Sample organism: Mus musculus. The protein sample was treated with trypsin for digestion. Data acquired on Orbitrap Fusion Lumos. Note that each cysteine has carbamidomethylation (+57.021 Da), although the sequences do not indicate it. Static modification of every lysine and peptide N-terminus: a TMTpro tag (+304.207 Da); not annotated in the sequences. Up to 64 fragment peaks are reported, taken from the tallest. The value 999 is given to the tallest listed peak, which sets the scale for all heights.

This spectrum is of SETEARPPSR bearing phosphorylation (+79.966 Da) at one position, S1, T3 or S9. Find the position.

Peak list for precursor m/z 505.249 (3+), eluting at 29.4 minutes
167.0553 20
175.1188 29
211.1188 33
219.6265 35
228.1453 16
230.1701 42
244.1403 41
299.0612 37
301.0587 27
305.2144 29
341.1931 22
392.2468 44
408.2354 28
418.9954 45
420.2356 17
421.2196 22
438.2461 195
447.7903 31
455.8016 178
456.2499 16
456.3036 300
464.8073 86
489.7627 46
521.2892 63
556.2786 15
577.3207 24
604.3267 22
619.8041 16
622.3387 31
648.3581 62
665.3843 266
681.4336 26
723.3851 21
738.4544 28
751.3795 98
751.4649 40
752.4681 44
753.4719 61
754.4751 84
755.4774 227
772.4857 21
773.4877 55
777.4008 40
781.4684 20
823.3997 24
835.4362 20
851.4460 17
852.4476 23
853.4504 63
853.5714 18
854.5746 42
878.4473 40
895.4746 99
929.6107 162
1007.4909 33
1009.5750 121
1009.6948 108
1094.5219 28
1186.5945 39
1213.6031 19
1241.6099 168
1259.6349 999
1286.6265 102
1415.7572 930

Fits S9, not T3: b6(2+) at 489.7627, b3 at 622.3387 and b4 at 751.3795. b6(2+) at 489.7627, b2 at 521.2892 and b4 at 751.3795 can be explained by S9 but not by S1. S9 is the modified position, so the peptide reads SETEARPPS[+79.9663]R.

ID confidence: near certain, 99%
Explained peaks: 175.12 (y1), 219.63 (y4-H3PO4(2+)), 244.14 (y2-H3PO4), 305.21 (cleaved tag), 341.19 (y3-H3PO4), 392.25 (b1), 438.25 (y4-H3PO4), 489.76 (b6(2+)), 521.29 (b2), 604.33 (b3-H2O), 622.34 (b3), 665.38 (y6-H3PO4), 723.39 (a4), 751.38 (b4), 895.47 (y8-H3PO4)